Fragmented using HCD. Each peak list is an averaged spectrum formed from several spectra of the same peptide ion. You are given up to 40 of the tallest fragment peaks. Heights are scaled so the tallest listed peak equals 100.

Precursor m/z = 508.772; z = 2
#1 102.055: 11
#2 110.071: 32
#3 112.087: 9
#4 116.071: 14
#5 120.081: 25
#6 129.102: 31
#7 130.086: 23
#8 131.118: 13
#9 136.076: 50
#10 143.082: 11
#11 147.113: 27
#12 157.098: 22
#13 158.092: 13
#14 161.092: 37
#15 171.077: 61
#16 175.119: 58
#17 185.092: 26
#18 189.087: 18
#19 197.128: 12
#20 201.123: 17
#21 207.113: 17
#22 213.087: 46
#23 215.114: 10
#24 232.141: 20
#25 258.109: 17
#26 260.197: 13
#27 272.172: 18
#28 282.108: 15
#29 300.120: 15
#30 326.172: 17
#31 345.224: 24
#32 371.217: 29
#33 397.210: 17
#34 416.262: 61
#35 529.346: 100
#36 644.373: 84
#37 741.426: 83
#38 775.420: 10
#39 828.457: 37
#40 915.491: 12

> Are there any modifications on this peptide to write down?
No, none.

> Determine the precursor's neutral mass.
M = (m/z − 1.00728) × 2 = 1015.529 Da.

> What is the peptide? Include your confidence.
1. TSSPDLAIGR: near certain, 99%

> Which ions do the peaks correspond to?
immonium R-NH3: 112.087
int. SP-CO: 157.098
y1-NH3: 158.092
a2: 161.092
b2-H2O: 171.077
y1: 175.119
int. SP: 185.092
b2: 189.087
int. PD: 213.087
y2-NH3: 215.114
y2: 232.141
b3-H2O: 258.109
int. SPD-H2O: 282.108
int. SPD: 300.120
int. PDL: 326.172
y3: 345.224
y7++: 371.217
int. PDLA: 397.210
y4: 416.262
y5: 529.346
y6: 644.373
y7: 741.426
y8: 828.457
y9: 915.491

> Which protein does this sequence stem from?
Xylose import ATP-binding protein XylG (xylG, P37388), residues 396 to 405.

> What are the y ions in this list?
y1, y2, y3, y4, y5, y6, y7, y8 and y9.

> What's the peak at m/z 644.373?
The ion y6 gives the peak at m/z 644.373; it corresponds to the last 6 residues (DLAIGR), charge 1+.

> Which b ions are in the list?
b2.